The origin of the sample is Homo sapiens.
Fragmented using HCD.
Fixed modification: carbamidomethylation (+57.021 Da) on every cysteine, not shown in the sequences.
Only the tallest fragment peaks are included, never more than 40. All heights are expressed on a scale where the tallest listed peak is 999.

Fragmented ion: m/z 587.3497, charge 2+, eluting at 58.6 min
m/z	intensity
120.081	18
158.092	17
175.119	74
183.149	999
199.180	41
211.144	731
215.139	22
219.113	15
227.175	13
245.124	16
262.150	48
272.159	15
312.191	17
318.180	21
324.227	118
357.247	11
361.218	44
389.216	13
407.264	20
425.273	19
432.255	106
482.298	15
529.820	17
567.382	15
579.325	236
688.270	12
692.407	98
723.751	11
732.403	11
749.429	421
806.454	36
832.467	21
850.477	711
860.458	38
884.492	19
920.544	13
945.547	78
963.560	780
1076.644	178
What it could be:
* PLLTGLFAVSR - 0.99
Modifications: none
Elemental formula: C55H92N14O14
Share of listed intensity explained: 97%
Backbone bonds with an ion: 10 of 10
From protein: Transmembrane protein 79 (TMEM79, Q9BSE2)
Location: 314-324
Stretches of unproven order: none
Peak annotations:
175.119: y1
262.150: y2
361.218: y3
432.255: y4
579.325: y5
692.407: y6
749.429: y7
850.477: y8
963.560: y9
1076.644: y10
211.144: b2
324.227: b3
425.273: b4
482.298: b5
158.092: y1-17
245.124: y2-17
732.403: y7-17
832.467: y8-18
945.547: y9-18
529.820: y10-18(2+)
407.264: b4-18
183.149: a2
199.180: int LL-28
215.139: int LT
219.113: int FA
227.175: int LL
272.159: int LTG
318.180: int GLF
389.216: int GLFA
120.081: imm. F